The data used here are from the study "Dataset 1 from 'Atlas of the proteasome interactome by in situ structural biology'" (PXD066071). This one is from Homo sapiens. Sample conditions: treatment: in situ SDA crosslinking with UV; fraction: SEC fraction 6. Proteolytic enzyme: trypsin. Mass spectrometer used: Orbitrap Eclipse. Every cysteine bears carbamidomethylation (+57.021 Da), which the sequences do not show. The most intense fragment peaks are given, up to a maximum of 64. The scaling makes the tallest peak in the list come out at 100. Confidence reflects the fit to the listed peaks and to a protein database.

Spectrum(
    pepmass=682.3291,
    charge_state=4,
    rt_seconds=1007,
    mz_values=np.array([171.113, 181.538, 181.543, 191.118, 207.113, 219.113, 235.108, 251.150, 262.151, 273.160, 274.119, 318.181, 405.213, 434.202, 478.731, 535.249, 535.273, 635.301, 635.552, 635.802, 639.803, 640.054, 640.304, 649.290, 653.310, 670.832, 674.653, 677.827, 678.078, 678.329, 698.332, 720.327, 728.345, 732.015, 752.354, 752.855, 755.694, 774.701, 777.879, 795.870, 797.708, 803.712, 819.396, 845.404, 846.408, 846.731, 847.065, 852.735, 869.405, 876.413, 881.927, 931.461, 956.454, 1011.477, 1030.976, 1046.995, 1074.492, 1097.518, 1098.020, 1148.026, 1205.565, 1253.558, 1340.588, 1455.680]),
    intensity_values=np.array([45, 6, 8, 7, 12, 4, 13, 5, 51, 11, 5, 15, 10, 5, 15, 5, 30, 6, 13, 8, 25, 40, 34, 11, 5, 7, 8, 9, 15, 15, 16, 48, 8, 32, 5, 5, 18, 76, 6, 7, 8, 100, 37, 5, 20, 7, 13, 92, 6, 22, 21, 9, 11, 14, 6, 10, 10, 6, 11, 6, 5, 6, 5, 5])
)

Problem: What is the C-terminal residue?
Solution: Residue: arginine (R).

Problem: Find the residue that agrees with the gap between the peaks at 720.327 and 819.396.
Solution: The match is valine (V): gap 99.069, residue mass 99.068.

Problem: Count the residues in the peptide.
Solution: 27 residues in total.

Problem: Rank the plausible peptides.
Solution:
* VAFSGATACVAHVDGVDLHVANTGDSR, 99%

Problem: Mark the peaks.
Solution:
  171.113 b2
  191.118 internal-AF-CO
  207.113 internal-FS-CO
  219.113 internal-AF
  235.108 internal-FS
  251.150 internal-LH
  262.151 y2
  318.181 b3
  405.213 b4
  434.202 y4
  478.731 y9++
  535.249 y5
  535.273 y10++
  639.803 y25++++
  640.054 y25++++ isotope
  640.304 y25++++ 2nd isotope
  649.290 y6
  670.832 y13++
  674.653 y19+++
  677.827 precursor-H2O++++
  678.078 precursor-NH3++++
  678.329 precursor-NH3++++ isotope
  698.332 y20+++
  720.327 y7
  728.345 y14++
  732.015 y21+++
  755.694 y22+++
  774.701 y23+++
  777.879 y15++
  803.712 y24+++
  819.396 y8
  846.408 y16++
  852.735 y25+++
  876.413 y26+++
  881.927 y17++
  931.461 y18++
  956.454 y9
  1011.477 y19++
  1046.995 y20++
  1097.518 y21++
  1098.020 y21++ isotope
  1455.680 y14